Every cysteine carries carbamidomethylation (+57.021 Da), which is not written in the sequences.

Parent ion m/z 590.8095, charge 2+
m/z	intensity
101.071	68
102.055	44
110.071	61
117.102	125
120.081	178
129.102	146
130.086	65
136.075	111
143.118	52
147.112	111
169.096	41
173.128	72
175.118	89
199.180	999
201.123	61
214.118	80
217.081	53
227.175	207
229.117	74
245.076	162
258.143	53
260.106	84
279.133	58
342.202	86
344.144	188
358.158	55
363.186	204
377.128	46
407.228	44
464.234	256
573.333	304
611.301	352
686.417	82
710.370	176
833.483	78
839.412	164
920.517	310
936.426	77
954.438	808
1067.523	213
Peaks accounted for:
y1: 147.112
y3: 363.186
y4: 464.234
y5: 611.301
y6: 710.370
y7: 839.412
y8: 954.438
y9: 1067.523
b2: 227.175
b3: 342.202
y1-H2O: 129.102
y1-NH3: 130.086
y2-H2O: 258.143
y8-H2O: 936.426
a2: 199.180
int. LD-CO: 201.123
int. SE: 217.081
int. LD: 229.117
int. DE: 245.076
int. DEV: 344.144
int. LDE: 358.158
E immonium: 102.055
F immonium: 120.081
What it could be:
- LLDEVFTSEK 0.99
Formula: C53H85N11O19 | Theoretical neutral mass: 1179.6023 Da | Explained intensity: 74% | Bond coverage: 8 of 9 | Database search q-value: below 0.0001 | Neutral mass: 1179.604 Da | Residues whose order the peaks leave open: S8-E9

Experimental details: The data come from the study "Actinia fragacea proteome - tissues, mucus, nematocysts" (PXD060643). The sample material stems from Actinia fragacea. Sample conditions: material: nematocysts; extract: SDT buffer protein extract, trypsin digest. Digestion: trypsin. Acquired on Q Exactive HF.